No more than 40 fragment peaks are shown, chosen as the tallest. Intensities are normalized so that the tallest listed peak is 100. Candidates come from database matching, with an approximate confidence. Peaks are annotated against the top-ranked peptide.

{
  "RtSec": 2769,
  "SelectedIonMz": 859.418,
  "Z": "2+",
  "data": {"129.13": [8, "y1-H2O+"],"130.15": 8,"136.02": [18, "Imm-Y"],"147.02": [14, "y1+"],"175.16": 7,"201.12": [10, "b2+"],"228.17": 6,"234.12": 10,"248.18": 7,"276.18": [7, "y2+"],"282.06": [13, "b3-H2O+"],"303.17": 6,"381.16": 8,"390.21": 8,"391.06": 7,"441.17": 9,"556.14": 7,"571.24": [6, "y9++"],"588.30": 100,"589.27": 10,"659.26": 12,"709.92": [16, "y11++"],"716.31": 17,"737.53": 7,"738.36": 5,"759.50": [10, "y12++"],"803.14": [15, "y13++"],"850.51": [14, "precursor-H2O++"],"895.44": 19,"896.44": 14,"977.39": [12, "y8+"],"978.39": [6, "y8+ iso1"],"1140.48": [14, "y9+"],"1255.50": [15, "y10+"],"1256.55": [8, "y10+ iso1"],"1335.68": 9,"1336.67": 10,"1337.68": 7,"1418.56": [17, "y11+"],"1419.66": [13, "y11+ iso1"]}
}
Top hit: ISVYDYDTLTRDEK
Assignment confidence: 0.99
Molecular formula: C75H116N18O28; Monoisotopic mass: 1716.8206 Da; Order not fixed by the main ion series: D7-D12

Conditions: Organism of origin: Xenopus laevis. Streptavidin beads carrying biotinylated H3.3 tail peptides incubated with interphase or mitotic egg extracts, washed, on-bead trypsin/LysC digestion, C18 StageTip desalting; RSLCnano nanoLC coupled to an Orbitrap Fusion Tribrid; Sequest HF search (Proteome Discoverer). Sample details: material: egg extract; extract: biotinylated H3.3 N-terminal tail peptide pull-down, streptavidin beads. Proteins were digested with trypsin. For these spectra the fragmentation method was HCD. Fragment m/z values are accurate only to about 0.5.